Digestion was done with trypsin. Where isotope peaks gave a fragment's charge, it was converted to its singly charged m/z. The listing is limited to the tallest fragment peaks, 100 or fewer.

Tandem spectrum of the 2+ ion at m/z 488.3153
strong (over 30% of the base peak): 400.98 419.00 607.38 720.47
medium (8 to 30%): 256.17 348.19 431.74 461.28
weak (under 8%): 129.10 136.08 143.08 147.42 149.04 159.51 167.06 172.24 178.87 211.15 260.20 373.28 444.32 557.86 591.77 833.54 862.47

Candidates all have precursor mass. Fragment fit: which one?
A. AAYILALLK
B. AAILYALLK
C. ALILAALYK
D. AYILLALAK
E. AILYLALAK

Answer: B, AAILYALLK. b and y ions with a match: 5 for A, 8 for B, 0 for C, 2 for D and 1 for E.

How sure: 0.99
Fragment matches: 260.20 (y2), 373.28 (y3), 444.32 (y4), 607.38 (y5), 720.47 (y6), 833.54 (y7), 143.08 (b2), 256.17 (b3), 129.10 (y1-H2O), 348.19 (int. LYA), 461.28 (int. AILY), 136.08 (Imm-Y)